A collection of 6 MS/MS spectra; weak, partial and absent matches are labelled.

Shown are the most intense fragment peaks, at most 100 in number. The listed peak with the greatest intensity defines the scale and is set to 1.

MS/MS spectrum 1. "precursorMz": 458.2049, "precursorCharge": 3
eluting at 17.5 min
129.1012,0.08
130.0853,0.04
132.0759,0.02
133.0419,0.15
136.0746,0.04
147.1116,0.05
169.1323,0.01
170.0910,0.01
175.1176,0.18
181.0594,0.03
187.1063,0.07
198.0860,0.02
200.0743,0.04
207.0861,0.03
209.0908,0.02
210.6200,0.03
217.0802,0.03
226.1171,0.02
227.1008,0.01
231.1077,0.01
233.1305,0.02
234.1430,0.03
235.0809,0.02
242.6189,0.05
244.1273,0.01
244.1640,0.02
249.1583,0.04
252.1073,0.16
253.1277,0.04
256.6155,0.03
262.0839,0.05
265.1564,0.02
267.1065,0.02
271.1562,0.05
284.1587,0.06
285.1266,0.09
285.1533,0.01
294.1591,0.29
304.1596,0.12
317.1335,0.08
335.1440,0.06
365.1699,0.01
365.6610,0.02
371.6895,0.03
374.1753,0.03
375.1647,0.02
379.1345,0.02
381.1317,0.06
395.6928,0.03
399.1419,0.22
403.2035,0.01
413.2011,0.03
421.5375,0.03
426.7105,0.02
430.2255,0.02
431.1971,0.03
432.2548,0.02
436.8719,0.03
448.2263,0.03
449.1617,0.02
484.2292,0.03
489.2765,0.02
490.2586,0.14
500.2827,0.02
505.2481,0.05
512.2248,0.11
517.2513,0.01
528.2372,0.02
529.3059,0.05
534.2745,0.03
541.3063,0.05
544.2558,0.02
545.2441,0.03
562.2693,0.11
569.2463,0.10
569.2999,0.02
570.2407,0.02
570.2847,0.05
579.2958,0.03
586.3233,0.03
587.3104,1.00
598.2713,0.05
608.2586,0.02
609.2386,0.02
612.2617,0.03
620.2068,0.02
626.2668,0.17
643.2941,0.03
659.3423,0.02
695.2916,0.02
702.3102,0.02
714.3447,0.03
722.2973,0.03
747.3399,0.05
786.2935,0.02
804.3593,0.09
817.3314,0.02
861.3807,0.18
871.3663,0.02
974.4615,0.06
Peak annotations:
| m/z | ion |
|---|---|
| 175.1176 | y(1) |
| 304.1596 | y(2) |
| 490.2586 | y(3) |
| 587.3104 | y(4) |
| 294.1591 | y(4)++ |
| 747.3399 | y(5) |
| 374.1753 | y(5)++ |
| 804.3593 | y(6) |
| 861.3807 | y(7) |
| 431.1971 | y(7)++ |
| 974.4615 | y(8) |
| 252.1073 | b(2) |
| 399.1419 | b(3) |
| 200.0743 | b(3)++ |
| 512.2248 | b(4) |
| 256.6155 | b(4)++ |
| 569.2463 | b(5) |
| 285.1266 | b(5)++ |
| 626.2668 | b(6) |
| 786.2935 | b(7) |
| 569.2999 | y(4)-H2O |
| 570.2847 | y(4)-NH3 |
| 285.1533 | y(4)-H2O++ |
| 365.1699 | y(5)-H2O++ |
| 365.6610 | y(5)-NH3++ |
| 235.0809 | b(2)-NH3 |
| 335.1440 | b(3)-CH4SO |
| 381.1317 | b(3)-H2O |
| 448.2263 | b(4)-CH4SO |
| 505.2481 | b(5)-CH4SO |
| 562.2693 | b(6)-CH4SO |
| 608.2586 | b(6)-H2O |
| 609.2386 | b(6)-NH3 |
| 722.2973 | b(7)-CH4SO |
| 484.2292 | a(4) |
| 598.2713 | a(6) |
| 436.8719 | p-CH4SO+++ |
| 262.0839 | int NM[Oxidation] |
| 284.1587 | int PK[Carboxymethyl] |
| 375.1647 | int NM[Oxidation]L |
| 413.2011 | int PK[Carboxymethyl]E |
| 133.0419 | immonium C(cam) |
First choice: HNM[Oxidation]LGGC[Carbamidomethyl]PK[Carboxymethyl]ER
Confidence: leaning, 75%
Other candidates: none of these (doubtful, 25%)
Precursor neutral mass: 1371.593 Da

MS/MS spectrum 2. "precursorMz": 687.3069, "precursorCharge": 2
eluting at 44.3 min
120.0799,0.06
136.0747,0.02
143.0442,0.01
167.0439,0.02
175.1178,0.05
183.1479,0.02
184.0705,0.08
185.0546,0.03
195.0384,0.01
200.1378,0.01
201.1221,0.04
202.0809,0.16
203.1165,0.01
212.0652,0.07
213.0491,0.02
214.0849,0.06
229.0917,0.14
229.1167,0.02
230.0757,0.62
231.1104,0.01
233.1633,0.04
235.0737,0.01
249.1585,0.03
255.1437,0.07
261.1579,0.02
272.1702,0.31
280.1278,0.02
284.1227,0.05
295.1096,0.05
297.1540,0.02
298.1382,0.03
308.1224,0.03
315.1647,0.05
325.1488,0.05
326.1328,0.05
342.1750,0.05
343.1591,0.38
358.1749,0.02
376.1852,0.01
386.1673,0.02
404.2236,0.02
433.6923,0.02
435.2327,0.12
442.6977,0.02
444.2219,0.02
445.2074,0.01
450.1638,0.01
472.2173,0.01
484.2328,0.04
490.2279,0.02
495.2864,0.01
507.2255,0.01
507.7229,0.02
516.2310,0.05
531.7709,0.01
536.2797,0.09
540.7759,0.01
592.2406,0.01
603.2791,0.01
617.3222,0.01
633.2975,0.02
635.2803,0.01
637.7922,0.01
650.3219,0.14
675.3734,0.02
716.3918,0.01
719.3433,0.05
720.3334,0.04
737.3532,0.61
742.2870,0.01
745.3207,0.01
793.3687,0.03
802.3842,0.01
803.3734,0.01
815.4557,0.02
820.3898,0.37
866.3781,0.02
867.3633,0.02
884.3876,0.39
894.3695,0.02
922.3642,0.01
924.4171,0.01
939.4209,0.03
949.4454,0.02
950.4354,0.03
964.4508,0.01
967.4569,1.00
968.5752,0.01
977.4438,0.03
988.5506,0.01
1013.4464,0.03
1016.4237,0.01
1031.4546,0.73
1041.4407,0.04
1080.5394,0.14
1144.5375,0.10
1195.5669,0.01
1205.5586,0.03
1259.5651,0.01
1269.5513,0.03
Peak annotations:
| m/z | ion |
|---|---|
| 175.1178 | y(1) |
| 272.1702 | y(2) |
| 435.2327 | y(3) |
| 536.2797 | y(4) |
| 650.3219 | y(5) |
| 737.3532 | y(6) |
| 884.3876 | y(7) |
| 442.6977 | y(7)++ |
| 1031.4546 | y(8) |
| 516.2310 | y(8)++ |
| 1144.5375 | y(9) |
| 1259.5651 | y(10) |
| 230.0757 | b(2) |
| 343.1591 | b(3) |
| 490.2279 | b(4) |
| 255.1437 | y(2)-NH3 |
| 633.2975 | y(5)-NH3 |
| 719.3433 | y(6)-H2O |
| 720.3334 | y(6)-NH3 |
| 820.3898 | y(7)-CH4SO |
| 866.3781 | y(7)-H2O |
| 867.3633 | y(7)-NH3 |
| 433.6923 | y(7)-H2O++ |
| 967.4569 | y(8)-CH4SO |
| 1013.4464 | y(8)-H2O |
| 484.2328 | y(8)-CH4SO++ |
| 507.2255 | y(8)-H2O++ |
| 507.7229 | y(8)-NH3++ |
| 1080.5394 | y(9)-CH4SO |
| 1195.5669 | y(10)-CH4SO |
| 212.0652 | b(2)-H2O |
| 213.0491 | b(2)-NH3 |
| 325.1488 | b(3)-H2O |
| 326.1328 | b(3)-NH3 |
| 472.2173 | b(4)-H2O |
| 922.3642 | b(8)-NH3 |
| 202.0809 | a(2) |
| 315.1647 | a(3) |
| 201.1221 | int N[Deamidated]I-CO |
| 229.1167 | int N[Deamidated]I |
| 233.1633 | int IF-CO |
| 235.0737 | int M[Oxidation]S |
| 261.1579 | int IF |
| 295.1096 | int FM[Oxidation] |
| 376.1852 | int N[Deamidated]IF |
| 450.1638 | int M[Oxidation]SNT |
| 120.0799 | immonium F |
| 136.0747 | immonium Y |
First choice: NN[Deamidated]IFM[Oxidation]SNTYPR
Confidence: leaning, 75%
Other candidates: N[Deamidated]NIFM[Oxidation]SNTYPR (doubtful, 20%)
The site of the modification is ambiguous.
Protein match: Myeloperoxidase (Mpo, P11247) | Precursor neutral mass: 1372.599 Da

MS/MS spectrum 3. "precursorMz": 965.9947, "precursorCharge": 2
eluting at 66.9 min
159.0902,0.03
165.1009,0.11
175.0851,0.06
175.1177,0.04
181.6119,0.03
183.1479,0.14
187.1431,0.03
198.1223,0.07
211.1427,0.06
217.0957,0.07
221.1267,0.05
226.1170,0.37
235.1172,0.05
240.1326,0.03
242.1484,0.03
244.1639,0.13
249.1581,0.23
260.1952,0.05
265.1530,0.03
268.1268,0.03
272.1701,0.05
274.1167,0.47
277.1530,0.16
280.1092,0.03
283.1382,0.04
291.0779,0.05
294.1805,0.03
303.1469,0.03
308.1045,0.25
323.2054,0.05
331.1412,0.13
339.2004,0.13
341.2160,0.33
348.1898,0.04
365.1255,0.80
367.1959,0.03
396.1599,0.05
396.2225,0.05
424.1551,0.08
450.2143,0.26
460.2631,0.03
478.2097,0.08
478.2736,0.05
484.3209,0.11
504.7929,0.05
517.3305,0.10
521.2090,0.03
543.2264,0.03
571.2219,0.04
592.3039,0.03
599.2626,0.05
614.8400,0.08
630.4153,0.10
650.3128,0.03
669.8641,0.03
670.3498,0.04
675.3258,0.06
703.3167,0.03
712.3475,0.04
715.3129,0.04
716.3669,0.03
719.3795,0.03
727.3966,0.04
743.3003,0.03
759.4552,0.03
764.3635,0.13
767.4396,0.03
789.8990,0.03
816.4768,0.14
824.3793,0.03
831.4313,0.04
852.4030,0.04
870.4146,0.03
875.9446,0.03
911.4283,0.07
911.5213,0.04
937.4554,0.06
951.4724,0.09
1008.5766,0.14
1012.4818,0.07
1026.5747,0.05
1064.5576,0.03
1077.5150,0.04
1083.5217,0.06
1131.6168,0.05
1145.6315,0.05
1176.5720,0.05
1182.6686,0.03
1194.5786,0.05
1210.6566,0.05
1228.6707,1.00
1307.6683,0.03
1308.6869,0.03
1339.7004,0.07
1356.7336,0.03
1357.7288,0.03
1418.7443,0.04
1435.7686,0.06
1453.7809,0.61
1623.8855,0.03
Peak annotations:
| m/z | ion |
|---|---|
| 260.1952 | y(2) |
| 517.3305 | y(5) |
| 630.4153 | y(6) |
| 759.4552 | y(7) |
| 816.4768 | y(8) |
| 1131.6168 | y(11) |
| 1228.6707 | y(12) |
| 614.8400 | y(12)++ |
| 1356.7336 | y(13) |
| 1453.7809 | y(14) |
| 727.3966 | y(14)++ |
| 1623.8855 | y(16) |
| 308.1045 | b(2) |
| 365.1255 | b(3) |
| 478.2097 | b(4) |
| 703.3167 | b(6) |
| 1026.5747 | y(10)-H2O |
| 1210.6566 | y(12)-H2O |
| 1339.7004 | y(13)-NH3 |
| 669.8641 | y(13)-H2O++ |
| 670.3498 | y(13)-NH3++ |
| 1435.7686 | y(14)-H2O |
| 280.1092 | a(2) |
| 450.2143 | a(4) |
| 675.3258 | a(6) |
| 183.1479 | int LP-CO |
| 198.1223 | int PQ-CO |
| 211.1427 | int LP |
| 226.1170 | int PQ |
| 331.1412 | int C[Carbamidomethyl]GL |
| 339.2004 | int LPQ |
| 396.2225 | int GLPQ |
| 599.2626 | int PST[Formyl]VGE |
| 1357.7288 | y(13) isotope |
First choice: FC[Carbamidomethyl]GLPQPST[Formyl]VGELGTVLK
Confidence: tentative, 60%
Other candidates: FC[Carbamidomethyl]GLPQPS[Formyl]TVGELGTVLK (doubtful, 30%)
The site of the modification is ambiguous.
Protein match: Myeloperoxidase (Mpo, P11247) | Precursor neutral mass: 1929.975 Da

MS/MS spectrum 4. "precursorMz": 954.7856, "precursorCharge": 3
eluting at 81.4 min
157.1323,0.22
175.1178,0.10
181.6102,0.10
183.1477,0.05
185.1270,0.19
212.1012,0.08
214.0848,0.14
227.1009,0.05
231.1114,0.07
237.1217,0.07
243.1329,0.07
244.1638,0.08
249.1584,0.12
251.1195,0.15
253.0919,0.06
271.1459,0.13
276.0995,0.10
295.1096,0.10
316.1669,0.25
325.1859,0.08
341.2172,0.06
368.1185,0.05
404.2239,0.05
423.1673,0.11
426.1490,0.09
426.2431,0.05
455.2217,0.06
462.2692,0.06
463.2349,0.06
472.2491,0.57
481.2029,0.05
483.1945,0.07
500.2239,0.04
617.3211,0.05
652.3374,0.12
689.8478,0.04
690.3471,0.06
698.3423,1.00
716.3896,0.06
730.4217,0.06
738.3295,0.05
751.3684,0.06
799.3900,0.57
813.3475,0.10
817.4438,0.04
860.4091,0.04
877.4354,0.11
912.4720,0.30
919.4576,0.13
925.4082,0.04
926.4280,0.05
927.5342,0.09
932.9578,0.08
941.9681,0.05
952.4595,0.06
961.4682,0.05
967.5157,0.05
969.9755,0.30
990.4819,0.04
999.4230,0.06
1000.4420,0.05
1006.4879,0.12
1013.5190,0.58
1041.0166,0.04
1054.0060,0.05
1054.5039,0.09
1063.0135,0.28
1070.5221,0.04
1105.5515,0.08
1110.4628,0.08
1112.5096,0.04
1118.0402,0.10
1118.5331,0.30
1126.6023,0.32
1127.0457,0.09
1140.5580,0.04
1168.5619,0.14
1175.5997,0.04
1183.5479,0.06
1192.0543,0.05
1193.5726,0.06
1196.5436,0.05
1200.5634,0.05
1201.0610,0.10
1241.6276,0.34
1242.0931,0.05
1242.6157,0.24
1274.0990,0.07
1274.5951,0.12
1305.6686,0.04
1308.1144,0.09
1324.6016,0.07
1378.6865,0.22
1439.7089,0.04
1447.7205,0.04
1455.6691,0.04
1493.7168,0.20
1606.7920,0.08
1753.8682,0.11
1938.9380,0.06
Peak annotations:
| m/z | ion |
|---|---|
| 175.1178 | y(1) |
| 472.2491 | y(4) |
| 698.3423 | y(6) |
| 799.3900 | y(7) |
| 912.4720 | y(8) |
| 1013.5190 | y(9) |
| 1126.6023 | y(10) |
| 1241.6276 | y(11) |
| 1378.6865 | y(12) |
| 689.8478 | y(12)++ |
| 1493.7168 | y(13) |
| 1606.7920 | y(14) |
| 1753.8682 | y(15) |
| 877.4354 | y(15)++ |
| 1938.9380 | y(17) |
| 969.9755 | y(17)++ |
| 1063.0135 | y(18)++ |
| 1127.0457 | y(19)++ |
| 1200.5634 | y(20)++ |
| 1274.0990 | y(21)++ |
| 185.1270 | b(2) |
| 316.1669 | b(3) |
| 463.2349 | b(4) |
| 738.3295 | b(6) |
| 455.2217 | y(4)-NH3 |
| 932.9578 | y(16)-NH3++ |
| 961.4682 | y(17)-NH3++ |
| 1054.0060 | y(18)-H2O++ |
| 1054.5039 | y(18)-NH3++ |
| 1118.0402 | y(19)-H2O++ |
| 1118.5331 | y(19)-NH3++ |
| 1168.5619 | y(20)-CH4SO++ |
| 1192.0543 | y(20)-NH3++ |
| 1242.0931 | y(21)-CH4SO++ |
| 860.4091 | b(7)-CH4SO |
| 157.1323 | a(2) |
| 227.1009 | int PE |
| 253.0919 | int DH |
| 276.0995 | int M[Oxidation]Q |
| 295.1096 | int FM[Oxidation] |
| 368.1185 | int DHD |
| 423.1673 | int FM[Oxidation]Q |
| 426.1490 | int MFM[Oxidation] |
| 481.2029 | int LDHD |
| 500.2239 | int QWGQ |
| 690.3471 | y(12)++ isotope |
| 1201.0610 | y(20)++ isotope |
| 1274.5951 | y(21)++ isotope |
First choice: ALMFM[Oxidation]QWGQFLDHDITLTPEPAT[Formyl]R
Confidence: fairly confident, 85%
Other candidates: none of these (doubtful, 15%)
Explained intensity: 68% | Protein match: Myeloperoxidase (Mpo, P11247) | Precursor neutral mass: 2861.335 Da

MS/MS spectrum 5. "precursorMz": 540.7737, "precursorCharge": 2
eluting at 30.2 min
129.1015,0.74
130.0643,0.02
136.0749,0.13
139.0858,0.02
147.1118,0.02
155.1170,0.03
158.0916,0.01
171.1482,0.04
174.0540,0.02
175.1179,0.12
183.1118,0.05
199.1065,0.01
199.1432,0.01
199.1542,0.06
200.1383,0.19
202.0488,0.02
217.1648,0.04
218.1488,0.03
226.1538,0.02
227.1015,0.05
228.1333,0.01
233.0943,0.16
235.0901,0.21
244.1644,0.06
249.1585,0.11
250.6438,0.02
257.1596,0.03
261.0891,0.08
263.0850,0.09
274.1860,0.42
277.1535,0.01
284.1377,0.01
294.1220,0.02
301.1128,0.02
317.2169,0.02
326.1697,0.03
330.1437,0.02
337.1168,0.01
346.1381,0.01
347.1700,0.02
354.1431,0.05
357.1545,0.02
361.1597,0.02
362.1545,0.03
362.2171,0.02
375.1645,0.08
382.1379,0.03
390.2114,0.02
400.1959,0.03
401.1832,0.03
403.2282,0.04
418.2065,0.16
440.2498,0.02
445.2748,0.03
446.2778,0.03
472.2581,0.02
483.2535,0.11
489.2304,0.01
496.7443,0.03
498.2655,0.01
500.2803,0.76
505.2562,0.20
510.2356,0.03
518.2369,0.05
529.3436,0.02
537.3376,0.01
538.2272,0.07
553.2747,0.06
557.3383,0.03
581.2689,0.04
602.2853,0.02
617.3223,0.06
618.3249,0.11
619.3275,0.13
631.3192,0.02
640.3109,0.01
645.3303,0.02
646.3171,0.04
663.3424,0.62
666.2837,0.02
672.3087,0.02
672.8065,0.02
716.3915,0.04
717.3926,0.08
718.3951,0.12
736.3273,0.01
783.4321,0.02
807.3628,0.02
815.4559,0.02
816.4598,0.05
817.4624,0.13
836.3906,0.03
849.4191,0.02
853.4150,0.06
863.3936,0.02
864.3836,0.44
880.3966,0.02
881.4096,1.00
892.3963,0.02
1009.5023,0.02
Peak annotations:
| m/z | ion |
|---|---|
| 175.1179 | y(1) |
| 274.1860 | y(2) |
| 403.2282 | y(3) |
| 500.2803 | y(4) |
| 250.6438 | y(4)++ |
| 663.3424 | y(5) |
| 881.4096 | y(6) |
| 1009.5023 | y(7) |
| 505.2562 | y(7)++ |
| 200.1383 | b(2) |
| 418.2065 | b(3) |
| 581.2689 | b(4) |
| 807.3628 | b(6) |
| 158.0916 | y(1)-NH3 |
| 257.1596 | y(2)-NH3 |
| 483.2535 | y(4)-NH3 |
| 645.3303 | y(5)-H2O |
| 646.3171 | y(5)-NH3 |
| 863.3936 | y(6)-H2O |
| 864.3836 | y(6)-NH3 |
| 496.7443 | y(7)-NH3++ |
| 183.1118 | b(2)-NH3 |
| 400.1959 | b(3)-H2O |
| 401.1832 | b(3)-NH3 |
| 390.2114 | a(3) |
| 553.2747 | a(4) |
| 199.1065 | int PE-CO |
| 227.1015 | int PE |
| 326.1697 | int PEV |
| 347.1700 | int KW[Dioxidation] |
| 354.1431 | int W[Dioxidation]Y-CO |
| 382.1379 | int W[Dioxidation]Y |
| 489.2304 | int YPEV |
| 510.2356 | int KW[Dioxidation]Y |
| 136.0749 | immonium Y |
First choice: AKW[Dioxidation]YPEVR
Confidence: fairly confident, 90%
Explained intensity: 59% | Precursor neutral mass: 1079.533 Da

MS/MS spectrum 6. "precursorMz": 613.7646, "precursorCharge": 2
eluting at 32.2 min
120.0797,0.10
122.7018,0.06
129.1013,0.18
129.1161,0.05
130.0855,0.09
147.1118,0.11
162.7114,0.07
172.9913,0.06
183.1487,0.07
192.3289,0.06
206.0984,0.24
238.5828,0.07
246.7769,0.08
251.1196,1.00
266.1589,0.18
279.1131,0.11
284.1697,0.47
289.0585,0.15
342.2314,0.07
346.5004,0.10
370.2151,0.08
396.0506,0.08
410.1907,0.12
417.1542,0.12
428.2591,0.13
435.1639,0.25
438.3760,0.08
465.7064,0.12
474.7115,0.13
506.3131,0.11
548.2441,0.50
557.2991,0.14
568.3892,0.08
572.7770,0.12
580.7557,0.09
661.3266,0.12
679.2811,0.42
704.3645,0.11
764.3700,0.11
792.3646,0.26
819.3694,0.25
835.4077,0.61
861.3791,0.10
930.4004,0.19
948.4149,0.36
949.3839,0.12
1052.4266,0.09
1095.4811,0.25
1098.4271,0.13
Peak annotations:
| m/z | ion |
|---|---|
| 147.1118 | y(1) |
| 284.1697 | y(2) |
| 435.1639 | y(3) |
| 548.2441 | y(4) |
| 819.3694 | y(6) |
| 410.1907 | y(6)++ |
| 948.4149 | y(7) |
| 474.7115 | y(7)++ |
| 1095.4811 | y(8) |
| 279.1131 | b(2) |
| 679.2811 | b(5) |
| 792.3646 | b(6) |
| 129.1013 | y(1)-H2O |
| 130.0855 | y(1)-NH3 |
| 266.1589 | y(2)-H2O |
| 417.1542 | y(3)-H2O |
| 930.4004 | y(7)-H2O |
| 465.7064 | y(7)-H2O++ |
| 251.1196 | a(2) |
| 764.3700 | a(6) |
| 289.0585 | int C[Trioxidation]H |
| 120.0797 | immonium F |
First choice: MFEDRLC[Trioxidation]HK
Confidence: fairly confident, 85%
Other candidates: none of these (doubtful, 15%)
Explained intensity: 64% | Protein match: Glutathione S-transferase class-mu 26 kDa isozyme (P08515) | Precursor neutral mass: 1225.515 Da

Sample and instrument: This one is from Mus musculus. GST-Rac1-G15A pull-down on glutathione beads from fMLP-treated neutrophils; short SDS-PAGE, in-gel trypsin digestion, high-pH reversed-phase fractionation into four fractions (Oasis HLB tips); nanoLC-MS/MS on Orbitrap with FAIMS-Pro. Conditions of this sample: material: neutrophils; treatment: fMLP; bait GST-Rac1-G15A; extract: GST-Rac1-G15A pull-down, high-pH reversed-phase fractions. Proteins were cut into peptides with trypsin. Fragmentation: HCD; instrument: Orbitrap Fusion Lumos.